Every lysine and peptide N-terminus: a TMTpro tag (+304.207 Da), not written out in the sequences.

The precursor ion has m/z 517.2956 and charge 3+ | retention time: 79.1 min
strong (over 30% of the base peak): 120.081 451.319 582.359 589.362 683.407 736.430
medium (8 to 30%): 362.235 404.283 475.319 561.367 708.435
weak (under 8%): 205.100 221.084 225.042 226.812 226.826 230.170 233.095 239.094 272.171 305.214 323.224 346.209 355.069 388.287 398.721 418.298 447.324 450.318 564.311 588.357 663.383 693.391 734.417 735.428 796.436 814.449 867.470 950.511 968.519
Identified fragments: b3 = 589.362, y1 = 451.319, b4 = 736.430, imm(F) = 120.081, y3 = 683.407, y2 = 582.359, b2 = 475.319, a4 = 708.435, b1 = 362.235, a3 = 561.367, b5 = 867.470, MT-CO internal = 205.100, whole tag = 305.214, a2 = 447.324, y4-H2O = 796.436, b6-H2O = 950.511, MT internal = 233.095, y4 = 814.449, b6 = 968.519, y4-H2O 2+ = 398.721
Match: GLNFMTMK
Est. probability: 0.99
Modifications: only the fixed ones
Elemental formula: C57[13C]14H118N12[15N]4O17S2
Calculated mass: 1548.8653 Da
Explained intensity: 85%
Cleavages seen: 7 of 7
Measured neutral mass: 1548.865 Da
Order taken from the database: none

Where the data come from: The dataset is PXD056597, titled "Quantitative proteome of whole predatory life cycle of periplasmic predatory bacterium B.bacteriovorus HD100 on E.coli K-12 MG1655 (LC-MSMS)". Biological source: Bdellovibrio bacteriovorus HD100. The digestion used trypsin. Spectrometer: Orbitrap Fusion Lumos.